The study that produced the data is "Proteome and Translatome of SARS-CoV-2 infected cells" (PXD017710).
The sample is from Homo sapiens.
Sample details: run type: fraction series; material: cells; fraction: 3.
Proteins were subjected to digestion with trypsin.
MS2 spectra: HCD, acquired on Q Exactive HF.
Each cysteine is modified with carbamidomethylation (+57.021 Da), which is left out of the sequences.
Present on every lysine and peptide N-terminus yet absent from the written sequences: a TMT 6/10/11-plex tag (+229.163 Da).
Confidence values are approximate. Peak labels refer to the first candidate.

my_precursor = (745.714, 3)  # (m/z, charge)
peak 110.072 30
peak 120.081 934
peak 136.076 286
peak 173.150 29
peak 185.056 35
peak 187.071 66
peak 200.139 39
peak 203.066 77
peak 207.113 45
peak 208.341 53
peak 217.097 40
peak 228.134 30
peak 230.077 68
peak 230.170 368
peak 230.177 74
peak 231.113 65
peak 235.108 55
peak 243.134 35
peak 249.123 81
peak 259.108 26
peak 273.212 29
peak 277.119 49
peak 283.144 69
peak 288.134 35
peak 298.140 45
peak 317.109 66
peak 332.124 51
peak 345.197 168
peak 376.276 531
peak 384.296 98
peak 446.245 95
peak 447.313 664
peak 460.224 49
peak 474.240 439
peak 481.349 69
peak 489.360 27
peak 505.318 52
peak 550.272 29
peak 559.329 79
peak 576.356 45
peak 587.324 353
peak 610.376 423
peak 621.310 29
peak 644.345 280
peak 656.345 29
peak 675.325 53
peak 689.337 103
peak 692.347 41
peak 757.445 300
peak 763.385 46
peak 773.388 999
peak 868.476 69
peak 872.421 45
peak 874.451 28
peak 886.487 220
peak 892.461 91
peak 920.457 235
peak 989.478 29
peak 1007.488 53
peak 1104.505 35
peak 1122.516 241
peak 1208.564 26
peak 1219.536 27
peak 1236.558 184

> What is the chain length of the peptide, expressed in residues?
A total of 15 residues.

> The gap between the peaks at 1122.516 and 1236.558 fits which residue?
The gap amounts to 114.042; the matching residue is asparagine (N) at residue mass 114.043.

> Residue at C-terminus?
K (lysine).

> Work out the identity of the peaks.
imm(F)	120.081
imm(Y)	136.076
internal-SD-H2O	185.056
internal-GE	187.071
internal-NI-CO	200.139
internal-SD	203.066
internal-FS-CO	207.113
internal-FS-H2O	217.097
internal-NI	228.134
internal-DN	230.077
intact tag	230.170
internal-FS	235.108
internal-EI	243.134
internal-EF-CO	249.123
internal-EF-H2O	259.108
internal-EF	277.119
internal-SDN	317.109
b1	345.197
y1	376.276
a2	446.245
y2	447.313
b2	474.240
y12+++	550.272
a3	559.329
b3	587.324
y3	610.376
b4	644.345
y4	757.445
b5	773.388
y5-H2O	868.476
y5	886.487
a6	892.461
b6	920.457
b7-H2O	989.478
b7	1007.488
b8-H2O	1104.505
b8	1122.516
a9	1208.564
b9-NH3	1219.536
b9	1236.558

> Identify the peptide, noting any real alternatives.
* DEIGEFSDNIEFYAK - 99%